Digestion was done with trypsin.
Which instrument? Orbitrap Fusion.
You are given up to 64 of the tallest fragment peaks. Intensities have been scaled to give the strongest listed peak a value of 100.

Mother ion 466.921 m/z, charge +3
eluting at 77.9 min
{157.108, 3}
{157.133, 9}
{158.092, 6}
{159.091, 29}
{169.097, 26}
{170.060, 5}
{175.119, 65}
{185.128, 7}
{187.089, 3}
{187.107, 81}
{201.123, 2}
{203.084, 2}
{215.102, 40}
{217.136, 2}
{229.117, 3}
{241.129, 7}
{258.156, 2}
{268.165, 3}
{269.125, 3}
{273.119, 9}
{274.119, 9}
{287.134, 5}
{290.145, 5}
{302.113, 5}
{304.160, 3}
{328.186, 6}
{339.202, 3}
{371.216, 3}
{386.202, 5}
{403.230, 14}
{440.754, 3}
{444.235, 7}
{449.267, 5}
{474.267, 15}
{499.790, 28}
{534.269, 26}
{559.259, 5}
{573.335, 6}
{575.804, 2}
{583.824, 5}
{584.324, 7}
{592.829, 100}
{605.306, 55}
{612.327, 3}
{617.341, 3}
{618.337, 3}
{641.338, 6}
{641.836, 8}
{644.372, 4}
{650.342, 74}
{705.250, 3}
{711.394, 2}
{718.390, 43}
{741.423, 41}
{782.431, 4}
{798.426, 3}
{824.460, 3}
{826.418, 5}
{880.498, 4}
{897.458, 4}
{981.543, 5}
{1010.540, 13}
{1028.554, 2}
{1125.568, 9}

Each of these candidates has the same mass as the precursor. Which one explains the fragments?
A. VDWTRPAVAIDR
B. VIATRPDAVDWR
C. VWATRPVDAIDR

It's A: VDWTRPAVAIDR.

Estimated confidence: near certain
Interpreted peaks:
  175.119 y1
  290.145 y2
  403.230 y3
  474.267 y4
  573.335 y5
  644.372 y6
  741.423 y7
  371.216 y7 2+
  449.267 y8 2+
  499.790 y9 2+
  592.829 y10 2+
  650.342 y11 2+
  215.102 b2
  826.418 b7
  157.108 y1-H2O
  158.092 y1-NH3
  273.119 y2-NH3
  386.202 y3-NH3
  880.498 y8-NH3
  440.754 y8-NH3 2+
  981.543 y9-NH3
  583.824 y10-H2O 2+
  641.338 y11-H2O 2+
  641.836 y11-NH3 2+
  187.107 a2
  798.426 a7
  157.133 int. AI-CO
  169.097 int. PA
  185.128 int. AI
  201.123 int. ID-CO
  229.117 int. ID
  258.156 int. TR
  268.165 int. PAV
  274.119 int. DW-CO
  302.113 int. DW
  339.202 int. PAVA
  444.235 int. WTR
  559.259 int. DWTR
  159.091 Imm-W
Probable co-eluting peptide: DVIAMVER, charge 2, m/z 466.75; its peaks: y2 304.160, b3 328.186, y4 534.269, y5 605.306, y6 718.390